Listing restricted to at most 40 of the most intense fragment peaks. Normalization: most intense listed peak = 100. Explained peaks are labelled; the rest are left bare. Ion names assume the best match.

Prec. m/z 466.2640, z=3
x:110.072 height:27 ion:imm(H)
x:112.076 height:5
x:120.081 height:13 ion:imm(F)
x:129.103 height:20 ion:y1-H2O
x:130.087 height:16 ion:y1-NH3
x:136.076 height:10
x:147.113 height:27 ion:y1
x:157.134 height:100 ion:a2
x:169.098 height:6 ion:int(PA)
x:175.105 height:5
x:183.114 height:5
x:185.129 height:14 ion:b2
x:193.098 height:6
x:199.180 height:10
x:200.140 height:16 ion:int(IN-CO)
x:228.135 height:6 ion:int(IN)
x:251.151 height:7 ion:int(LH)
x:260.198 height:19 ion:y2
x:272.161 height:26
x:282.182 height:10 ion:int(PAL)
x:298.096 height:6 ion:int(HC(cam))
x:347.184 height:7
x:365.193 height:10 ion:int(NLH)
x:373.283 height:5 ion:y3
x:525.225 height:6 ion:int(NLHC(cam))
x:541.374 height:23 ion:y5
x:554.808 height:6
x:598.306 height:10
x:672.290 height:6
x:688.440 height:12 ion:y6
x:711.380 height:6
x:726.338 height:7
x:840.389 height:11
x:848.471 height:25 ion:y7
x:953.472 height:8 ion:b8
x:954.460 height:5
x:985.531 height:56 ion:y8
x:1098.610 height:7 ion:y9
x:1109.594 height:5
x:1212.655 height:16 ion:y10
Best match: AINLHC(cam)FPALLK (prob. 0.99)
Mods: carbamidomethylation on C6 | Calculated monoisotopic mass: 1395.7697 Da | Error: +0.4 ppm | Bond coverage: 10 of 11 | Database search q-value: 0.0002 | Protein match: Importin N-terminal domain-containing protein (SMACR_02502, A0A8S8ZG42) | Location: 852-863 | Protein's organism: Sordaria macrospora | Observed mass: 1395.770 Da | Residues whose order the peaks leave open: A1-I2

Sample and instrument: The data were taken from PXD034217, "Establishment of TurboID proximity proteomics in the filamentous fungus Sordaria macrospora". Source species: Sordaria macrospora. Conditions of this sample: material: mycelium; medium: Sordaria Westergaard's medium with 50 nM biotin and 40 mg/L arginine; time: 4 days growth; treatment: biotin boost 10 µM, 30 min; extract: biotin affinity purification (Strep-Tactin). The protease here was trypsin. MS used: Q Exactive HF. Multiply charged fragments may be listed at their singly charged m/z, since the data were charge-deconvoluted.